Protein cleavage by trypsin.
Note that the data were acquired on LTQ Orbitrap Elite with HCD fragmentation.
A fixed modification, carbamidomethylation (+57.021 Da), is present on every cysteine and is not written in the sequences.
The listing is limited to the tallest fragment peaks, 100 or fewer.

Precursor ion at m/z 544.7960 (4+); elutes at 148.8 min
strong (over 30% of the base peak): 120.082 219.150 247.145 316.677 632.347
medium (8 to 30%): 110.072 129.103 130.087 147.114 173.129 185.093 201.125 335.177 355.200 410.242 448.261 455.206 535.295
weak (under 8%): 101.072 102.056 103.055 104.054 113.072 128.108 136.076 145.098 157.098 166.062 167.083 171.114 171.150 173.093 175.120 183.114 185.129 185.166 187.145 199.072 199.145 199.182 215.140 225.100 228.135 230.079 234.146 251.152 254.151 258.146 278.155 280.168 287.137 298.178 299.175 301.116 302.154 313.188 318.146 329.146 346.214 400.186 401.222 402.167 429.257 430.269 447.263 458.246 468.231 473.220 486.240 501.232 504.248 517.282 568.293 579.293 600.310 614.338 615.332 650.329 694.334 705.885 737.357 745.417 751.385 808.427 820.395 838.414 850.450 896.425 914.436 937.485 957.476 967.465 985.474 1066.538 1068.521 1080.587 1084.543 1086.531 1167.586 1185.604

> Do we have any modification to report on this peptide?
No, none to report.

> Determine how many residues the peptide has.
A total of 20 residues.

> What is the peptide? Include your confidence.
- FVVTANDVIHSFTIPSLGMK (0.99)

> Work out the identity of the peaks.
mz,ion
147.114,y1
278.155,y2
335.177,y3
448.261,y4
535.295,y5
316.677,y6^2
1080.587,y10
247.145,b2
346.214,b3
447.263,b4
632.347,b6
129.103,y1-18
130.087,y1-17
517.282,y5-18
429.257,b4-18
614.338,b6-18
219.150,a2
145.098,TA-28 internal
157.098,PS-28 internal
167.083,PS-18 internal
171.114,LG internal
171.150,VV-28 internal
173.093,TA internal
173.129,VT-28 internal
183.114,VT-18 internal
185.093,PS internal
187.145,TI-28 internal
199.145,VV internal
201.125,VT internal
215.140,TI internal
225.100,HS internal
230.079,ND internal
251.152,IH internal
258.146,SLG internal
280.168,IPS-18 internal
287.137,TAN internal
298.178,IPS internal
301.116,AND internal
302.154,LGM internal
329.146,NDV internal
355.200,PSLG internal
400.186,ANDV internal
402.167,TAND internal
473.220,HSFT internal
486.240,PSLGM internal
104.054,imm(M)
110.072,imm(H)
120.082,imm(F)